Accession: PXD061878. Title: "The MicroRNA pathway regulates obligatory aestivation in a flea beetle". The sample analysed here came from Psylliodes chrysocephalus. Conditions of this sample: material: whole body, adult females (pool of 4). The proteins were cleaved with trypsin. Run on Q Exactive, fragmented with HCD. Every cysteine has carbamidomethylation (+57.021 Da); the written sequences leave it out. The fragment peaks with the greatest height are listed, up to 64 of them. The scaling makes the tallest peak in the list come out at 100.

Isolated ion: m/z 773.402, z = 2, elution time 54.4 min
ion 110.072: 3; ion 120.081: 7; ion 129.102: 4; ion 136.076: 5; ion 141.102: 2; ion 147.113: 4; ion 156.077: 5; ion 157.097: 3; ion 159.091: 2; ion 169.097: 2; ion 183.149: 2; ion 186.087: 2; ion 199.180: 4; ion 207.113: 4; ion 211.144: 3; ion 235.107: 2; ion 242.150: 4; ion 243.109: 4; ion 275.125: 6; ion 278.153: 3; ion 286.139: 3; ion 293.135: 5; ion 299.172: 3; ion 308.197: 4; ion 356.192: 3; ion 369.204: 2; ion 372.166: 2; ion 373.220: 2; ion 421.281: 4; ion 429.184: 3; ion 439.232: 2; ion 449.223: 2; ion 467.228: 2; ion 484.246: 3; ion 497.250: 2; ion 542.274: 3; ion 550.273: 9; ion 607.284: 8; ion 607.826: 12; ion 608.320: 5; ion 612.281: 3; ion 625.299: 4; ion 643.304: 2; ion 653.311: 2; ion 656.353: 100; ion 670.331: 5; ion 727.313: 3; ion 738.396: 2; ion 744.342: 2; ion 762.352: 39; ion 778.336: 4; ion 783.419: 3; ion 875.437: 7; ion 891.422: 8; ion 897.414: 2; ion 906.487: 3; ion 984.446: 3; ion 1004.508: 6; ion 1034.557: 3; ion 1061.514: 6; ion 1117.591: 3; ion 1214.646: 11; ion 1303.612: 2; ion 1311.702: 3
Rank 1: FSPPLIINEEQMK 0.99
Elemental formula: C70H112N16O21S | Calculated mass: 1544.7909 Da | Share of listed intensity explained: 49% | Cleavages seen: 8 of 12 | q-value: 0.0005 | Precursor neutral mass: 1544.789 Da | Order not fixed by the main ion series: F1-S2, N8-Q11
Ion assignments:
| m/z | ion |
|---|---|
| 120.081 | imm. F |
| 129.102 | y1-H2O |
| 147.113 | y1 |
| 183.149 | internal PL-CO |
| 207.113 | a2 |
| 211.144 | internal PL |
| 235.107 | b2 |
| 278.153 | y2 |
| 308.197 | internal PPL |
| 421.281 | internal PPLI |
| 607.826 | y10++ |
| 656.353 | y11++ |
| 778.336 | y6 |
| 891.422 | y7 |
| 1004.508 | y8 |
| 1117.591 | y9 |
| 1214.646 | y10 |
| 1311.702 | y11 |